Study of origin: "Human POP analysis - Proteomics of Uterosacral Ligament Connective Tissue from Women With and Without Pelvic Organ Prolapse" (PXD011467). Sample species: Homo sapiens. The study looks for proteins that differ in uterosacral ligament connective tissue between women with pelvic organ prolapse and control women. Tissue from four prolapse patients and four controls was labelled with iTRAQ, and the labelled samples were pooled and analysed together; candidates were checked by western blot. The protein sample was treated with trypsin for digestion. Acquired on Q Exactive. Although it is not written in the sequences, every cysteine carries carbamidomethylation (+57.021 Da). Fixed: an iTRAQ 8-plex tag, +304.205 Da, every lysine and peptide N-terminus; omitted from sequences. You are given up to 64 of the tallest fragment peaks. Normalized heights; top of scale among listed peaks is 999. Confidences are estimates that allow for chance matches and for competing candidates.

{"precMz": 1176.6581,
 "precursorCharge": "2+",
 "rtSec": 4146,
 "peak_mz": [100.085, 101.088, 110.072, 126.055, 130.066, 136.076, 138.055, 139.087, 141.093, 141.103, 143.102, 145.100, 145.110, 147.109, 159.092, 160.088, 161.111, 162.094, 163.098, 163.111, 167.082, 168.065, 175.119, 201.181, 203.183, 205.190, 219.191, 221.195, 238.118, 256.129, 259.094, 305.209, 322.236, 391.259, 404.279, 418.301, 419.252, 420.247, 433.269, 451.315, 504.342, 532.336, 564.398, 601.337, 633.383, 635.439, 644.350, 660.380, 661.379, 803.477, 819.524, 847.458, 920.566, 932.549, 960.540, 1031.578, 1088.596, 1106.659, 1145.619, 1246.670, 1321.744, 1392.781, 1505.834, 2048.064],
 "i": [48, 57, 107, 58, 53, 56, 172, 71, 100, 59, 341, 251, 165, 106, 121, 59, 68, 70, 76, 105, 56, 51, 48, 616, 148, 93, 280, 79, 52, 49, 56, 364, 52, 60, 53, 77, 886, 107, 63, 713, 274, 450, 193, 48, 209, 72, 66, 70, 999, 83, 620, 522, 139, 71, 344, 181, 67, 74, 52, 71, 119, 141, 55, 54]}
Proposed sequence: NLEWIAGGTWTPSALK
Match probability: 99%
Modifications: only the fixed ones
Theoretical neutral mass: 2351.3099 Da
Protein match: Collagen alpha-2(VI) chain (COL6A2, P12110)
Residues: 693-708
Organism: Homo sapiens
Neutral mass: 2351.302 Da
Assignments:
- W immonium, 159.092
- internal PSA-H2O, 238.118
- internal PSA, 256.129
- whole tag, 305.209
- a1, 391.259
- b1, 419.252
- y1, 451.315
- a2, 504.342
- b2, 532.336
- y2, 564.398
- a3, 633.383
- y3, 635.439
- b3-NH3, 644.350
- b3, 661.379
- y5, 819.524
- b4, 847.458
- y6, 920.566
- a5, 932.549
- b5, 960.540
- b6, 1031.578
- b7, 1088.596
- y7, 1106.659
- b8, 1145.619
- b9, 1246.670
- y10, 1321.744
- y11, 1392.781
- y12, 1505.834